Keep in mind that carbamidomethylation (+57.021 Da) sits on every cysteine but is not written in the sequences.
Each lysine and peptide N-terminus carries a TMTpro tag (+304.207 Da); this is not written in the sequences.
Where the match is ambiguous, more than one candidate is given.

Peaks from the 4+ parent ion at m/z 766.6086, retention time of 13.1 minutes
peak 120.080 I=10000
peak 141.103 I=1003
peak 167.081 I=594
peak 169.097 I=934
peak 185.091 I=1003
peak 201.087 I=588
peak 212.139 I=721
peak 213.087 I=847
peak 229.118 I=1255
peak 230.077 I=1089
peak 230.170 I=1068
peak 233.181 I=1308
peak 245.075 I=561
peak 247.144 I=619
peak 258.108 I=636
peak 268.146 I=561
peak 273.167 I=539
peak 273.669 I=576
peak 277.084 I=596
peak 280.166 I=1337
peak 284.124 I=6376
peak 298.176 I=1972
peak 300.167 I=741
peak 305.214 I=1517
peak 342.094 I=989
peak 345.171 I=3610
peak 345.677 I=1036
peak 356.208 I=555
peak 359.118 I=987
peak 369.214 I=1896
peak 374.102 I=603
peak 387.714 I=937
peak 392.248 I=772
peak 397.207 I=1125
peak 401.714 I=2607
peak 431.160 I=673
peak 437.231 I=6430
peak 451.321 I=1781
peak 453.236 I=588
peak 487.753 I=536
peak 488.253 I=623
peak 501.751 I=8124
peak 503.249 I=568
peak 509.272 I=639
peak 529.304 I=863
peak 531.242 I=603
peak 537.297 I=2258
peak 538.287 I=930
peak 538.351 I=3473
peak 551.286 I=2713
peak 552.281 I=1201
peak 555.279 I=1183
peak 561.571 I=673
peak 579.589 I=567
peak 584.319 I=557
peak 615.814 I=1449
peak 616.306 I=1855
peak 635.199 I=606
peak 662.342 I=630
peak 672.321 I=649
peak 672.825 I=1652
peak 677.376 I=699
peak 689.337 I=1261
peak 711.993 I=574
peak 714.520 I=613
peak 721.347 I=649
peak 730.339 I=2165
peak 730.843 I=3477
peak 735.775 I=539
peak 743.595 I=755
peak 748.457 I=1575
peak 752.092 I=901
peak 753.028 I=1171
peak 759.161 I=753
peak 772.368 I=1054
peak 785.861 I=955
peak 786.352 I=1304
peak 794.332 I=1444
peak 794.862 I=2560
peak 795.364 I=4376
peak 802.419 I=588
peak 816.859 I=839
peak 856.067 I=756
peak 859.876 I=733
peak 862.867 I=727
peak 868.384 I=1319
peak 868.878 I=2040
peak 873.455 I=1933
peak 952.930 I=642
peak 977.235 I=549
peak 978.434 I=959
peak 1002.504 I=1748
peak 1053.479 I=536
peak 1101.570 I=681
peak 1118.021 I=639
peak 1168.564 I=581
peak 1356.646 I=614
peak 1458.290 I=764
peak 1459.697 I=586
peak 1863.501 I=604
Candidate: SHCIAEVENDEMPADLPSLAADFVE
Estimated confidence: 85%
Alternatives: none in contention
Chemical formula: C125[13C]7H204N30[15N]2O47S2
Monoisotopic mass: 3062.4174 Da
Error: -3.9 ppm
Backbone bonds with an ion: 11 of 24
Specificity: one end was not made by the enzyme
Residues the ladder does not order: M12-E25
Annotation:
  392.25 b1+ +S
  529.30 b2+ +H
  689.34 b3+ +C
  345.17 b3++
  802.42 b4+ +I
  401.71 b4++
  873.46 b5+ +A
  437.23 b5++
  1002.50 b6+ +E
  501.75 b6++
  1101.57 b7+ +V
  551.29 b7++
  615.81 b8++ +E
  672.83 b9++ +N
  1459.70 b10+ +D
  730.34 b10++
  794.86 b11++ +E
  229.12 y2-H2O+
  721.35 b10-H2O++
  785.86 b11-H2O++
  786.35 b11-NH3++
  258.11 int. AAD
  280.17 int. LPS-H2O
  284.12 int. PAD
  298.18 int. LPS
  359.12 int. END
  369.21 int. PSLA
  397.21 int. PADL
  555.28 int. PSLAAD
  120.08 F immonium
  305.21 tag ion
  730.84 b10++ 13C
  795.36 b11++ 13C

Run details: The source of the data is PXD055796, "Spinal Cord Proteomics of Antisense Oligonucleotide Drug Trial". This sample is of Homo sapiens origin. Post-mortem spinal cord tissue from C9orf72 ALS patients treated with the antisense oligonucleotide BIIB078, untreated C9orf72 ALS cases and controls was profiled by global proteomics to assess target engagement and proteome changes. Samples were TMT-multiplexed in two batches, each fractionated offline by high-pH reversed-phase chromatography. Sample conditions: run type: fraction series; material: spinal cord tissue; extract: high-pH reversed-phase peptide fraction; fraction: 54. The protease here was trypsin. The measurements used Orbitrap Astral as the mass spectrometer and HCD for fragmentation.